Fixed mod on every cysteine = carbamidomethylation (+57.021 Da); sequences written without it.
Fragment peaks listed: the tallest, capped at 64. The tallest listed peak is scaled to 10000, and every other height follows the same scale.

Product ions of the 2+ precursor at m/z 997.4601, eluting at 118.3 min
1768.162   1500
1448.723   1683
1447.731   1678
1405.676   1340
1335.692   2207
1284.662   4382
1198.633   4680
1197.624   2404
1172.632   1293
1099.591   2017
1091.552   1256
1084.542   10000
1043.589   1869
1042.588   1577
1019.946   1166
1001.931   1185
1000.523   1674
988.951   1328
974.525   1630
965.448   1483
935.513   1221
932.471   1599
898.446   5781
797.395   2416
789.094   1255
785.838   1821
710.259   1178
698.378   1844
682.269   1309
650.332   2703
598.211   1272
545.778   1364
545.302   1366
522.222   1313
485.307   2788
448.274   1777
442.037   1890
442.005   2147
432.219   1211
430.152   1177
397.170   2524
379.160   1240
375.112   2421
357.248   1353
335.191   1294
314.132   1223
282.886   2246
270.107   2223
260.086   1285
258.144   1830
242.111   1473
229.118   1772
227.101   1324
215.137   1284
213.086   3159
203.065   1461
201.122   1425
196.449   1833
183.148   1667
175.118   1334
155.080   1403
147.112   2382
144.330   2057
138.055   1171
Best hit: ATDSGDYSISVTFSDLSTK
Probability: 90%
Lower-ranked matches: none in contention
PTMs: none | Chemical formula: C85H132N20O35 | Intensity explained: 38% | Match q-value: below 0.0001 | Precursor neutral mass: 1992.906 Da | Residues the ladder does not order: A1-D6, S10-V11, S14-D15, S17-T18
Peak labels:
147.112,y1
155.080,b2-H2O
260.086,int. DSG
270.107,b3-H2O
335.191,y3
375.112,int. DSGD
448.274,y4
650.332,y6
682.269,a7
710.259,b7
797.395,y7
898.446,y8
988.951,precursor-NH3^2
1084.542,y10
1197.624,y11
1284.662,y12
1447.731,y13
1448.723,y13 13C

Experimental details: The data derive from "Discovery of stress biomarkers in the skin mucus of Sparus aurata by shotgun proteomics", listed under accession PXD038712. The specimen is from Sparus aurata. The sample: material: skin mucus; treatment: hypoxia. Digestion enzyme: trypsin. Acquisition was done on Q Exactive.